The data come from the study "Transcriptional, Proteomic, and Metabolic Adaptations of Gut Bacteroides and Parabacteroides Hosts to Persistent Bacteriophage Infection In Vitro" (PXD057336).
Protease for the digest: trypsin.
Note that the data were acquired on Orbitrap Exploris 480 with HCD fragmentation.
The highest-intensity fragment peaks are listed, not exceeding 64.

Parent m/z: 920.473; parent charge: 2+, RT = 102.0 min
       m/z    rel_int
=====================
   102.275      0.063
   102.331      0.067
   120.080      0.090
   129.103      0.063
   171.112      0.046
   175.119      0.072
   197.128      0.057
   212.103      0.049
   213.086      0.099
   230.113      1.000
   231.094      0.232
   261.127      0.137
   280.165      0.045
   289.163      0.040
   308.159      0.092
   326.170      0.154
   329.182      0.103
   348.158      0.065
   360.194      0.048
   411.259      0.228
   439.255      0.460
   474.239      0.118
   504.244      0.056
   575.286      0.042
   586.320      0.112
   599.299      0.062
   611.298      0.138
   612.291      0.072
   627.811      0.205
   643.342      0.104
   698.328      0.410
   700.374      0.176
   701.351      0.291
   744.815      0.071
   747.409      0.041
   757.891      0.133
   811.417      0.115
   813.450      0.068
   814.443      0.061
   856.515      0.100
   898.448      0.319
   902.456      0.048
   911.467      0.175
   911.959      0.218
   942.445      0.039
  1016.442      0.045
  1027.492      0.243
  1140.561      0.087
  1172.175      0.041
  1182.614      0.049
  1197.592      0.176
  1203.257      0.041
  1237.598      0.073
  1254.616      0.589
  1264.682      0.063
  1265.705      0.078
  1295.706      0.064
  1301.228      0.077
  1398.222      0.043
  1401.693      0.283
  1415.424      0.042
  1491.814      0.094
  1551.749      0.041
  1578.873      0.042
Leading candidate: (-17.03)-QTLLFGGLESISHNANR (confident)
PTMs: cyclisation to pyroglutamate on the N-terminus
Monoisotopic mass: 1838.9275 Da
Share of listed intensity explained: 65%
Cleavages seen: 15 of 16
Marked peaks: {"1254.616": "y12", "439.255": "b4", "698.328": "y6", "898.448": "y8", "701.351": "y13++", "1401.693": "y13", "1027.492": "y9", "411.259": "a4", "911.959": "precursor-NH3++", "627.811": "y12++", "700.374": "b7", "1197.592": "y11", "911.467": "precursor-H2O++", "326.170": "b3", "611.298": "y5", "757.891": "y14++", "474.239": "y4", "811.417": "y7", "586.320": "b5", "643.342": "b6", "213.086": "b2", "308.159": "b3-H2O", "120.080": "immonium F", "1140.561": "y10", "1237.598": "y12-NH3", "175.119": "y1", "813.450": "b8", "599.299": "y11++", "814.443": "y15++", "360.194": "y3", "171.112": "GL internal", "1551.749": "b15", "289.163": "y2"}